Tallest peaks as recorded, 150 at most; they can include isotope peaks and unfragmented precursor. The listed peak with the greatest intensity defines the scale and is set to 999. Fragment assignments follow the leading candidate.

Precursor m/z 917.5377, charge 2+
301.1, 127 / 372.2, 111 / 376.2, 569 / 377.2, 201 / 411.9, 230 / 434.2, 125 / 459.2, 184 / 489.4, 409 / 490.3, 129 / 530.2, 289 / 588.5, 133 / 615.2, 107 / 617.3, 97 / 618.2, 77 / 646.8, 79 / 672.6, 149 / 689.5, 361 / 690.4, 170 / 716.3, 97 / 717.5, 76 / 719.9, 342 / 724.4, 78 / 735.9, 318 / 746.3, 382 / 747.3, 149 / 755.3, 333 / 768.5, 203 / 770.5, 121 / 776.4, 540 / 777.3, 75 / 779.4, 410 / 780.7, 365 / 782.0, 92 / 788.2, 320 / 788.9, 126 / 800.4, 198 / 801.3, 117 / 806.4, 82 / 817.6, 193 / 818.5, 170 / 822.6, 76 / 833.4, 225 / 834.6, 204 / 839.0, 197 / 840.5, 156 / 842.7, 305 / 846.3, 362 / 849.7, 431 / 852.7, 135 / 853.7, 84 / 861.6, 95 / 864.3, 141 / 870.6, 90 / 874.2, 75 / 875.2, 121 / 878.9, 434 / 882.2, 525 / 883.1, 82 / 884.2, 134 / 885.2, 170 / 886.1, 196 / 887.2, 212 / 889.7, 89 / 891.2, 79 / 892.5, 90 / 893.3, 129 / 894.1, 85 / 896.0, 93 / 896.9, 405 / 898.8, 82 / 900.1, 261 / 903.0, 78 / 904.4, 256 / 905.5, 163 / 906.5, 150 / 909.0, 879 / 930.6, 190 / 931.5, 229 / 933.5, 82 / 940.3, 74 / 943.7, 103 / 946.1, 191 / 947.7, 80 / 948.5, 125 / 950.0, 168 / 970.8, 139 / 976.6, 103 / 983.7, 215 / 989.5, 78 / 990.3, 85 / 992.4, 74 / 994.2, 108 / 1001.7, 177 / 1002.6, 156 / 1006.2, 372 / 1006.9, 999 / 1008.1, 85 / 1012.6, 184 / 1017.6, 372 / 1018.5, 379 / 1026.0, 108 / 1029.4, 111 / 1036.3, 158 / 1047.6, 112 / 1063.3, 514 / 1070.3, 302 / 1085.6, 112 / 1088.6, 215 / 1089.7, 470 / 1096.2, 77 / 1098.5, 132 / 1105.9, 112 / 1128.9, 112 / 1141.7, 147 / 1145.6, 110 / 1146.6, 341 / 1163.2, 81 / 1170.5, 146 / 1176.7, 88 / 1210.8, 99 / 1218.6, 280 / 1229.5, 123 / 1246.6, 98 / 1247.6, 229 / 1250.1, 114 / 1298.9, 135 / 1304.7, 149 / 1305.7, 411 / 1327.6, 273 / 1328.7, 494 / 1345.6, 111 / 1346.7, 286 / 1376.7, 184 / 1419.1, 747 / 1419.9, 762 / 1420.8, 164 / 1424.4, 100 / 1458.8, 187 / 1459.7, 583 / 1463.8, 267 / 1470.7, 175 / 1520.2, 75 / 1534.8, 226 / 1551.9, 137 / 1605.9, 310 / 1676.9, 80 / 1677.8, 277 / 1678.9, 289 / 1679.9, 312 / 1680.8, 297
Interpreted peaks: 376.2 -> y1 +K(tmt); 489.4 -> y2 +I; 588.5 -> y3 +V; 689.5 -> y4 +T; 817.6 -> y5 +Q; 930.6 -> y6 +L; 1001.7 -> y7 +A; 1088.6 -> y8 +S; 1304.7 -> y10 +SE; 301.1 -> b1 +(tmt)-A; 372.2 -> b2 +A; 459.2 -> b3 +S; 617.3 -> b5 +AS; 746.3 -> b6 +E; 833.4 -> b7 +S; 904.4 -> b8 +A; 1017.6 -> b9 +L; 1145.6 -> b10 +Q; 1246.6 -> b11 +T; 1345.6 -> b12 +V; 1458.8 -> b13 +I; 983.7 -> y7-H2O; 1328.7 -> b12-NH3; 989.5 -> a9; 909.0 -> parent-H2O^2+; 377.2 -> y1 13C; 490.3 -> y2 13C; 690.4 -> y4 13C; 747.3 -> b6 13C; 905.5 -> b8 13C
Assignment: (tmt)-AASASESALQTVIK(tmt)
Confidence in the match: very strong, 99%
Modifications: a TMT 6/10/11-plex tag on the N-terminus and a TMT 6/10/11-plex tag on K14
Chemical formula: C74[13C]8H142N18[15N]2O26
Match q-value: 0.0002
Protein match: Laminin subunit alpha-3 (LAMA3, Q16787)
Residues: 2196-2209
Order not shown by the fragments: none

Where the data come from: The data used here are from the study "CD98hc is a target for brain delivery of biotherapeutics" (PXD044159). The sample analysed here came from Homo sapiens. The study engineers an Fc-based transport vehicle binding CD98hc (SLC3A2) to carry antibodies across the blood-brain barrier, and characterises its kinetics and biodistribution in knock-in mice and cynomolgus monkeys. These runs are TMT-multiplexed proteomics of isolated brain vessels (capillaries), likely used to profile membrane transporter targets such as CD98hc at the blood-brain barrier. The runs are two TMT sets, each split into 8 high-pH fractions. The proteins underwent trypsin digestion. Tandem mass spectra were obtained on Orbitrap Fusion by means of CID fragmentation. Fragments were measured at unit resolution, so match them within 0.5 m/z.